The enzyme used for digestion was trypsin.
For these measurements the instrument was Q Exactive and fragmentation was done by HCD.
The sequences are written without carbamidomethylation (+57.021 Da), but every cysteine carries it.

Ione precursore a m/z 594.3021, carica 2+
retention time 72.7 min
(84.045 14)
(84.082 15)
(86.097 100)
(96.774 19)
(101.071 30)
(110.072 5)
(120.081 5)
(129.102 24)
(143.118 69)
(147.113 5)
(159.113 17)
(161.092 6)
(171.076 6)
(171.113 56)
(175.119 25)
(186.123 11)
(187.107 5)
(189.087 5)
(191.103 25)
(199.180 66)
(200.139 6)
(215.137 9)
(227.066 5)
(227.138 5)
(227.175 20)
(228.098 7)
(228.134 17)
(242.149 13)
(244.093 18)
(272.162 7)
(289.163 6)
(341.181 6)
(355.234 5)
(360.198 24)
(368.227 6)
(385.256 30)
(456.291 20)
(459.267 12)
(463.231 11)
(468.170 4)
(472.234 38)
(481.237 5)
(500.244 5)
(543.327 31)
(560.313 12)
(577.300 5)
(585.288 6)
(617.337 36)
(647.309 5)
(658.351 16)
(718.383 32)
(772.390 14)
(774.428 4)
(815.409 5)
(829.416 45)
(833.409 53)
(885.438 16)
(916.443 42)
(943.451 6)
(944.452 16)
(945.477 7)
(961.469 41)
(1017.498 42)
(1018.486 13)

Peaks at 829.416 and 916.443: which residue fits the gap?
The spacing of 87.027 matches serine (S), whose residue mass is 87.032.

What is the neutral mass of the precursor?
1186.590 Da, found by subtracting 1.00728 from the m/z and multiplying the difference by 2.

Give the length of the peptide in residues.
12 residues.

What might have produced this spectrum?
GITSGNDSAPLR, 99%

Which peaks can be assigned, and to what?
m/z 86.097: imm L/I
m/z 143.118: a2+
m/z 161.092: internal-TS-CO
m/z 171.076: internal-TS-H2O
m/z 171.113: b2+
m/z 175.119: y1+
m/z 189.087: internal-TS
m/z 215.137: internal-IT
m/z 272.162: b3+
m/z 341.181: b4-H2O+
m/z 368.227: y3-NH3+
m/z 385.256: y3+
m/z 456.291: y4+
m/z 500.244: y10-H2O++
m/z 543.327: y5+
m/z 658.351: y6+
m/z 772.390: y7+
m/z 829.416: y8+
m/z 916.443: y9+
m/z 1017.498: y10+

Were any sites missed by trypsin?
None present.

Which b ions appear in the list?
b2 and b3.

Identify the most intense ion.
The identity of the m/z 86.097 peak is imm L/I: the immonium ion of leucine or isoleucine.

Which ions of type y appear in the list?
y1, y3, y4, y5, y6, y7, y8, y9 and y10.